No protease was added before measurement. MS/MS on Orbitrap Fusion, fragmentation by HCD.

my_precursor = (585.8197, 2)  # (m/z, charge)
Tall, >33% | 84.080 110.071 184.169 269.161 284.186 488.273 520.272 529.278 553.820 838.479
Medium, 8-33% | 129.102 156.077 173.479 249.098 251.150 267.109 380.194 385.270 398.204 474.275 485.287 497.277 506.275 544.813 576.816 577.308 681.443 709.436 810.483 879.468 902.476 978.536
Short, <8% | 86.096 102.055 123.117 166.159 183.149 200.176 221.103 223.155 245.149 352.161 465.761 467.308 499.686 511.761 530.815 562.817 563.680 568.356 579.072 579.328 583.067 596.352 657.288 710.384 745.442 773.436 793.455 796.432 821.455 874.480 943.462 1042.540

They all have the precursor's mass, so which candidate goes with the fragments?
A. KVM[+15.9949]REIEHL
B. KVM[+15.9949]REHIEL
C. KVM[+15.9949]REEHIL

It is A, KVM[+15.9949]REIEHL. Counting the matched b and y ions gives 8 for A, 4 for B and 4 for C.

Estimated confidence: very strong
Annotation:
84.08	immonium K-NH3
86.10	immonium L/I
102.06	immonium E
110.07	immonium H
200.18	a2
251.15	y2-H2O
269.16	y2
380.19	y3-H2O
398.20	y3
467.31	b4-CH4SO
511.76	b8-NH3²⁺
520.27	b8²⁺
553.82	prec-CH4SO²⁺
576.82	prec-H2O²⁺
577.31	prec-NH3²⁺
596.35	b5-CH4SO
709.44	b6-CH4SO
745.44	a6
773.44	b6
796.43	y6
838.48	b7-CH4SO
874.48	a7
879.47	y7-CH4SO
902.48	b7
943.46	y7
978.54	y8-CH4SO
1042.54	y8